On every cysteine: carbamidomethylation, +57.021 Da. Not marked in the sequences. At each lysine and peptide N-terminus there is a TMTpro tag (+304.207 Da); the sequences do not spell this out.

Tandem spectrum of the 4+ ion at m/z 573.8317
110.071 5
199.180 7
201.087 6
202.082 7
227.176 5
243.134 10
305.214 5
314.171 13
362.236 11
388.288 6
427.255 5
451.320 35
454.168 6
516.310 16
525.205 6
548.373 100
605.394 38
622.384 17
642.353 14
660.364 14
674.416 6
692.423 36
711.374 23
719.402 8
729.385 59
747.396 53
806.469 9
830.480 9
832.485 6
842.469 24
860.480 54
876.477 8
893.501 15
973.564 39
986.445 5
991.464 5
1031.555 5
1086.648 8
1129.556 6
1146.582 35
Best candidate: GPGGSSLLIEALSNSGPK
Estimated confidence: confident
Modified residues: only the fixed ones | Elemental formula: C88[13C]14H172N22[15N]4O32 | Precursor mass error: -0.2 ppm | Matched intensity: 83% | Backbone bonds with an ion: 13 of 17 | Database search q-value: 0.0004 | Protein match: Translational activator of cytochrome c oxidase 1 (Taco1, B2RYT9) | Order taken from the database: P2-G3, G4-S5, E10-L12
Labelled peaks: 548.37 (y2), 729.39 (b6-18), 860.48 (b7), 747.40 (b6), 973.56 (b8), 605.39 (y3), 692.42 (y4), 451.32 (y1), 842.47 (b7-18), 516.31 (b3), 893.50 (y6), 642.35 (b5-18), 660.36 (b5), 314.17 (IEA internal), 362.24 (b1), 243.13 (IE internal), 806.47 (y5), 719.40 (a6), 1086.65 (b9), 876.48 (y6-17), 199.18 (LL-28 internal), 202.08 (SN internal), 832.49 (a7), 201.09 (EA internal), 674.42 (y4-18), 427.26 (LIEA internal), 227.18 (LL internal), 305.21 (tag ion)

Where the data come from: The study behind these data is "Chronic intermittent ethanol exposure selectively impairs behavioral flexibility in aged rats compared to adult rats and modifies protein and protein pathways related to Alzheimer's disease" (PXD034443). Taxonomy: Rattus norvegicus. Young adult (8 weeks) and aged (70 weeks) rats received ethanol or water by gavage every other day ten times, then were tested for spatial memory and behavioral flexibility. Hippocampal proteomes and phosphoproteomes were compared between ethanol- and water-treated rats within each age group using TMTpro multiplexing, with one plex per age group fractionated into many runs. Recorded for this sample: material: hippocampus; time: young adult (8 weeks old at start); tmt mix: ethanol gavage and water gavage rats; fraction: 13. Digestion of the proteins employed trypsin. Instrument: Q Exactive HF.